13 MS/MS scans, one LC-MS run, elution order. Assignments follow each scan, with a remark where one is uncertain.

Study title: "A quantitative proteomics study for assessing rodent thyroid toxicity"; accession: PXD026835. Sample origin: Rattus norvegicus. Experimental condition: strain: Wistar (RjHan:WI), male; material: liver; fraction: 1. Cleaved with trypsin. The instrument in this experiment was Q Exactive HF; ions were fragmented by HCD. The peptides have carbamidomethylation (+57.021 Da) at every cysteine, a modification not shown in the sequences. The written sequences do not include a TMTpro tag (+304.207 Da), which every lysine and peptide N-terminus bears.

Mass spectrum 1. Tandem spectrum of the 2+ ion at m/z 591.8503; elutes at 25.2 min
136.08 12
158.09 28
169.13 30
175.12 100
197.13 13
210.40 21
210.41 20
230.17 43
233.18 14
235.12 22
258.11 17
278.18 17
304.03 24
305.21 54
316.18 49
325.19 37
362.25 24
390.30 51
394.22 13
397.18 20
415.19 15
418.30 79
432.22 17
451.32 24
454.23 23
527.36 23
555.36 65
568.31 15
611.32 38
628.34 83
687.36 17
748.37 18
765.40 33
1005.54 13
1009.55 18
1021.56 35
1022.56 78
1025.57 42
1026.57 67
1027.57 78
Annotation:
  175.12 y(1)
  432.22 y(3)
  628.34 y(5)
  765.40 y(6)
  418.30 b(1)
  555.36 b(2)
  158.09 y(1)-NH3
  415.19 y(3)-NH3
  611.32 y(5)-NH3
  748.37 y(6)-NH3
  390.30 a(1)
  527.36 a(2)
  325.19 internal PVQ
  454.23 internal PVQE
  305.21 intact tag
Proposed sequence: IHPVQER - uncertain, 50%; LHPVQER - uncertain, 50%

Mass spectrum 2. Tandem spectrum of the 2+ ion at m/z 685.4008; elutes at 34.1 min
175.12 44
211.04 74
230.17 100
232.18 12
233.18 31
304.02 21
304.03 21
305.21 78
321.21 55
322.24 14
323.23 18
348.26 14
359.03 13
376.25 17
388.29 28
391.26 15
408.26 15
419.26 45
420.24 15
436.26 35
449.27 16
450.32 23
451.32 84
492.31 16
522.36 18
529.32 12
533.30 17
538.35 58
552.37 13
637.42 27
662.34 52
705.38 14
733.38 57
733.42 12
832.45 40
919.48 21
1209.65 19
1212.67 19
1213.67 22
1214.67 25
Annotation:
  451.32 y(1)
  538.35 y(2)
  637.42 y(3)
  419.26 b(1)
  533.30 b(2)
  662.34 b(3)
  733.38 b(4)
  832.45 b(5)
  919.48 b(6)
  391.26 a(1)
  705.38 a(4)
  305.21 intact tag
Proposed sequence: NNEAVSK - secure, 99%
Error: +0.9 ppm
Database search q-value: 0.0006
Residues the ladder does not order: none

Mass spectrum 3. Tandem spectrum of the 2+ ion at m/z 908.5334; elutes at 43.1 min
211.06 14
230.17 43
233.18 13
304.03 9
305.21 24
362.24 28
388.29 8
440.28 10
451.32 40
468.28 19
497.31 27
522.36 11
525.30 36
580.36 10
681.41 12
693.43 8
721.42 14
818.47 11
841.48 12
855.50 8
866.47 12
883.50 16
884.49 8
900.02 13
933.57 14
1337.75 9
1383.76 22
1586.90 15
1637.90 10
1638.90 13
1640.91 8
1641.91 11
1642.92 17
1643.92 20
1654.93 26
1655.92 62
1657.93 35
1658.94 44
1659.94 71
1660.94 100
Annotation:
  451.32 y(1)
  522.36 y(2)
  933.57 y(6)
  468.28 b(1)
  883.50 b(5)
  866.47 b(5)-NH3
  440.28 a(1)
  855.50 a(5)
  900.02 parent-NH3^2
  305.21 intact tag
Proposed sequence: YTGTRPSNLAK - probable, 90%
Error: +1.2 ppm
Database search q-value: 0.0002
Residues the ladder does not order: T2-R5, P6-L9
Likely interfering peptide: GYPVYNHTEK, charge 2, m/z 908.50; its peaks: b(2) 525.30, y(2) 580.36, y(3) 681.41, b(4) 721.42, y(4) 818.47, b(5) 884.49

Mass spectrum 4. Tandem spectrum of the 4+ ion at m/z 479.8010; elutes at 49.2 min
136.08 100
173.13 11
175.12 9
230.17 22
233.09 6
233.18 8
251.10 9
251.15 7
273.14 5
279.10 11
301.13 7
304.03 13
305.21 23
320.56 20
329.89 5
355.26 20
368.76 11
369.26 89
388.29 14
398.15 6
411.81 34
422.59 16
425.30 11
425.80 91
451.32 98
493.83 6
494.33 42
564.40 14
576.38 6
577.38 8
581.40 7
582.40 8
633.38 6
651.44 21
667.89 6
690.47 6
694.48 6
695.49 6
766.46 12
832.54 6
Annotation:
  451.32 y(1)
  564.40 y(2)
  651.44 y(3)
  766.46 y(4)
  369.26 b(1)^2
  425.80 b(2)^2
  494.33 b(3)^2
  329.89 b(3)^3
  633.38 b(5)^2
  422.59 b(5)^3
  667.89 b(6)-H2O^2
  251.10 internal YD-CO
  251.15 internal IH
  273.14 internal HY-CO
  279.10 internal YD
  301.13 internal HY
  136.08 Imm-Y
  305.21 intact tag
Proposed sequence: KIHYDSIK - secure, 99%
Error: +1.9 ppm
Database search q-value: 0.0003
Residues the ladder does not order: none

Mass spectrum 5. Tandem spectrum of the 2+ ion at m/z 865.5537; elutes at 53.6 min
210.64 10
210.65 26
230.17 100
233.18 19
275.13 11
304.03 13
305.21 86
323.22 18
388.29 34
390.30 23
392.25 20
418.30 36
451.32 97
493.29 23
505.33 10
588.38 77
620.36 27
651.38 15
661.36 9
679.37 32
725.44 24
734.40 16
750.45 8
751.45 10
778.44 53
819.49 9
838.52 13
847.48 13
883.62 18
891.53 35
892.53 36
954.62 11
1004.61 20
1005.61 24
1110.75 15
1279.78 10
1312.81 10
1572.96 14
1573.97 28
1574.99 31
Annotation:
  451.32 y(1)
  883.62 y(2)
  1110.75 y(4)
  1312.81 y(6)
  418.30 b(1)
  505.33 b(2)
  620.36 b(3)
  734.40 b(4)
  847.48 b(5)
  1279.78 b(6)
  390.30 a(1)
  819.49 a(5)
  305.21 intact tag
Proposed sequence: LSDNLKK - secure, 99%
Error: +0.5 ppm
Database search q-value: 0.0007
Residues the ladder does not order: none
Likely interfering peptide: STWVILHHK, charge 2, m/z 865.02; its peaks: b(2) 493.29, y(2) 588.38, b(3) 679.37, y(3) 725.44, b(4) 778.44, y(4) 838.52, b(5) 891.53, b(6) 1004.61

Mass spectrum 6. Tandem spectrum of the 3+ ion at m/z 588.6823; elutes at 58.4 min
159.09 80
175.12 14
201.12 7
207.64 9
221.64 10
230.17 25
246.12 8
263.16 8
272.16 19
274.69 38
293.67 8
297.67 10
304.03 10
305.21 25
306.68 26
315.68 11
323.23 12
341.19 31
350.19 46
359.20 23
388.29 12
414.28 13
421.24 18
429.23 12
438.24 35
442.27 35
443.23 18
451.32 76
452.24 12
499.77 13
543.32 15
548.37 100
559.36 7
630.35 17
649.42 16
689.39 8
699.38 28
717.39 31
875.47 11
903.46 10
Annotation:
  451.32 y(1)
  548.37 y(2)
  274.69 y(2)^2
  649.42 y(3)
  442.27 b(1)
  221.64 b(1)^2
  543.32 b(2)
  272.16 b(2)^2
  630.35 b(3)
  315.68 b(3)^2
  717.39 b(4)
  359.20 b(4)^2
  903.46 b(5)
  452.24 b(5)^2
  263.16 b(2)-H2O^2
  306.68 b(3)-H2O^2
  699.38 b(4)-H2O
  350.19 b(4)-H2O^2
  443.23 b(5)-H2O^2
  499.77 b(6)-H2O^2
  414.28 a(1)
  689.39 a(4)
  875.47 a(5)
  201.12 internal VT
  159.09 Imm-W
  305.21 intact tag
Proposed sequence: HTSSWLVTPK - secure, 99%
Error: +1.3 ppm
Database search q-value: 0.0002
Residues the ladder does not order: L6-V7

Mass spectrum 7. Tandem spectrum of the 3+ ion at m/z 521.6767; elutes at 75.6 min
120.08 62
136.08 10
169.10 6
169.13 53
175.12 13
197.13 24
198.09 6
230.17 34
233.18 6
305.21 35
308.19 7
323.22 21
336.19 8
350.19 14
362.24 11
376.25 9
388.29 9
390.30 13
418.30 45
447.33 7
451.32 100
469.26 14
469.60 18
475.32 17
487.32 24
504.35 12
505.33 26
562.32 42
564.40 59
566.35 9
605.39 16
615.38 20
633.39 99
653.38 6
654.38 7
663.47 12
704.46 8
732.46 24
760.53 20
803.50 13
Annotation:
  451.32 y(1)
  564.40 y(2)
  663.47 y(3)
  760.53 y(4)
  418.30 b(1)
  505.33 b(2)
  633.39 b(3)
  732.46 b(4)
  803.50 b(5)
  487.32 b(2)-H2O
  615.38 b(3)-H2O
  390.30 a(1)
  605.39 a(3)
  704.46 a(4)
  169.10 internal AP
  169.13 internal PV-CO
  197.13 internal PV
  305.21 intact tag
Proposed sequence: LSQVAPVLK - secure, 99%
Error: +1.9 ppm
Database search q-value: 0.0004
Residues the ladder does not order: none

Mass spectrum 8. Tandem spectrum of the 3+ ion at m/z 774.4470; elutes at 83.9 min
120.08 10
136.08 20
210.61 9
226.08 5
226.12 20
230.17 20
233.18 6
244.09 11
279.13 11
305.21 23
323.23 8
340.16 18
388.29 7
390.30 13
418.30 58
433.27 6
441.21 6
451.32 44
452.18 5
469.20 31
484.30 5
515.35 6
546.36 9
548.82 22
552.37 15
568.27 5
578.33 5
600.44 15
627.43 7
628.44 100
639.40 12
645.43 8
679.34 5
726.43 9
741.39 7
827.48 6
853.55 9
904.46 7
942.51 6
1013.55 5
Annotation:
  451.32 y(1)
  552.37 y(2)
  639.40 y(3)
  726.43 y(4)
  827.48 y(5)
  942.51 y(6)
  1013.55 y(7)
  418.30 b(1)
  515.35 b(2)
  628.44 b(3)
  853.55 b(5)
  390.30 a(1)
  600.44 a(3)
  226.08 internal NE-H2O
  226.12 internal PQ
  244.09 internal NE
  340.16 internal PQN
  469.20 internal PQNE
  568.27 internal PQNEV
  679.34 internal PLPQNE
  305.21 intact tag
Proposed sequence: LPLPQNEVIADTSSTK - secure, 99%
Error: +2.4 ppm
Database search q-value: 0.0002
Residues the ladder does not order: P4-Q5, N6-I9

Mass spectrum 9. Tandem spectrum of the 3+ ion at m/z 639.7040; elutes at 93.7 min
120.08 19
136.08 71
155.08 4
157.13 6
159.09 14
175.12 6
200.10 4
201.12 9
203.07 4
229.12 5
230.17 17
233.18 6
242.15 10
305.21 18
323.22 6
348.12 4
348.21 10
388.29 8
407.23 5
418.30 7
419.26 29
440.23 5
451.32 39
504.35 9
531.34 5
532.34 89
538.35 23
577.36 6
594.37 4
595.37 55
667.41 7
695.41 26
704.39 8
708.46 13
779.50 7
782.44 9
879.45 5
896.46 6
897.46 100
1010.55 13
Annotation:
  451.32 y(1)
  538.35 y(2)
  595.37 y(3)
  708.46 y(4)
  779.50 y(5)
  419.26 b(1)
  532.34 b(2)
  695.41 b(3)
  782.44 b(4)
  897.46 b(5)
  1010.55 b(6)
  577.36 y(3)-H2O
  879.45 b(5)-H2O
  504.35 a(2)
  667.41 a(3)
  200.10 internal QA
  201.12 internal DL-CO
  203.07 internal SD
  229.12 internal DL
  242.15 internal LQ
  136.08 Imm-Y
  305.21 intact tag
Proposed sequence: NLYSDLQALGSK - secure, 99%
Error: +2.0 ppm
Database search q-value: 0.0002
Residues the ladder does not order: none

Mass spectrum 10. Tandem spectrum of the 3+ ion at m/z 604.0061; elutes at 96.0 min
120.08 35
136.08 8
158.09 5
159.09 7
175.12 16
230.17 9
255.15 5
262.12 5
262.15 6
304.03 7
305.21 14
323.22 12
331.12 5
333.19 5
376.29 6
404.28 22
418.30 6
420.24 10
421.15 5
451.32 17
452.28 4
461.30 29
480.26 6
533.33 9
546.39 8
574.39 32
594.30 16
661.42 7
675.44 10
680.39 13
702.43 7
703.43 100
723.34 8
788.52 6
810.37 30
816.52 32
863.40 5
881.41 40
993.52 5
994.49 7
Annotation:
  175.12 y(1)
  262.15 y(2)
  333.19 y(3)
  480.26 y(4)
  594.30 y(5)
  723.34 y(6)
  810.37 y(7)
  881.41 y(8)
  994.49 y(9)
  404.28 b(1)
  461.30 b(2)
  574.39 b(3)
  703.43 b(4)
  816.52 b(5)
  158.09 y(1)-NH3
  863.40 y(8)-H2O
  376.29 a(1)
  546.39 a(3)
  675.44 a(4)
  788.52 a(5)
  262.12 internal NF
  331.12 internal SEN
  120.08 Imm-F
  305.21 intact tag
Proposed sequence: VGLELIASENFASR - secure, 99%
Error: +0.4 ppm
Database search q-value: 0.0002
Residues the ladder does not order: none

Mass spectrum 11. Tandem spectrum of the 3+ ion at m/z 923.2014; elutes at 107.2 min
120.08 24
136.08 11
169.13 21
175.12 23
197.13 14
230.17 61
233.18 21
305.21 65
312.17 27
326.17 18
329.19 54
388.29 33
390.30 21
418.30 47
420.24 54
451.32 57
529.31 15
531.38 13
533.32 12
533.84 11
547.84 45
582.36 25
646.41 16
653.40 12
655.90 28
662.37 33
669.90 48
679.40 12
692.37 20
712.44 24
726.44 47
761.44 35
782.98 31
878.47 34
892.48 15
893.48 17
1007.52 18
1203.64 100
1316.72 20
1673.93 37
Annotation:
  175.12 y(1)
  329.19 y(3)
  529.31 y(5)
  692.37 y(6)
  878.47 y(8)
  1007.52 y(9)
  1203.64 y(11)
  1316.72 y(12)
  1673.93 y(15)
  420.24 b(1)
  533.32 b(2)
  662.37 b(3)
  547.84 b(4)^2
  669.90 b(6)^2
  726.44 b(7)^2
  782.98 b(8)^2
  312.17 y(3)-NH3
  169.13 internal PV-CO
  197.13 internal PV
  326.17 internal PVE
  120.08 Imm-F
  136.08 Imm-Y
  305.21 intact tag
Proposed sequence: DLEKPFLLPVESVYSIPGR - secure, 99%
Error: +0.2 ppm
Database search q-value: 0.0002
Residues the ladder does not order: P5-F6, P9-V10, S12-V13, S15-I16, P17-G18

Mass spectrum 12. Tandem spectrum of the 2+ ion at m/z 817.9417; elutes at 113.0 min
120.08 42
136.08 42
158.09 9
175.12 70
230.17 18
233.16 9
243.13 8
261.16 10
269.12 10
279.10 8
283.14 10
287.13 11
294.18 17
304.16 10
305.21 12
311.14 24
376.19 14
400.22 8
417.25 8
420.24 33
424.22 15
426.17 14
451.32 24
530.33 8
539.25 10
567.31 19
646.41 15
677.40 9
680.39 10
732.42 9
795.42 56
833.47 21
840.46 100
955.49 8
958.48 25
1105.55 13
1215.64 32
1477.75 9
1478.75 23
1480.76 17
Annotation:
  175.12 y(1)
  304.16 y(2)
  417.25 y(3)
  530.33 y(4)
  677.40 y(5)
  840.46 y(6)
  955.49 y(7)
  1215.64 y(9)
  420.24 b(1)
  567.31 b(2)
  680.39 b(3)
  795.42 b(4)
  958.48 b(5)
  1105.55 b(6)
  158.09 y(1)-NH3
  287.13 y(2)-NH3
  400.22 y(3)-NH3
  233.16 internal FI-CO
  243.13 internal IE
  261.16 internal FI
  279.10 internal DY
  283.14 internal YF-CO
  311.14 internal YF
  376.19 internal FID
  424.22 internal YFL
  426.17 internal DYF
  539.25 internal FIDY
  120.08 Imm-F
  136.08 Imm-Y
  305.21 intact tag
Proposed sequence: DFIDYFLIER - secure, 99%
Error: +0.7 ppm
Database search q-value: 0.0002
Residues the ladder does not order: none

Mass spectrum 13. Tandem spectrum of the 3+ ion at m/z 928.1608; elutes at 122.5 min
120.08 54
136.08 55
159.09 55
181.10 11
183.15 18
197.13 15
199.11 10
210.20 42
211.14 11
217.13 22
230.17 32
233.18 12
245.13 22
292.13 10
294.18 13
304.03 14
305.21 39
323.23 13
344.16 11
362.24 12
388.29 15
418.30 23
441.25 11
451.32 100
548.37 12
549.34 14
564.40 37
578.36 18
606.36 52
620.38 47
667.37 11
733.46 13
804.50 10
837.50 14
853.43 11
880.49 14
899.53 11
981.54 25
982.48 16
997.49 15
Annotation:
  451.32 y(1)
  564.40 y(2)
  837.50 y(5)
  667.37 b(3)
  853.43 b(5)
  982.48 b(6)
  120.08 Imm-F
  136.08 Imm-Y
  159.09 Imm-W
  305.21 intact tag
Proposed sequence: NFTGEEIQYM(+15.99)LWLSADLK - probable, 90%
Error: +2.2 ppm
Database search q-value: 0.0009
Residues the ladder does not order: N1-T3, G4-E5, I7-L13, S14-D16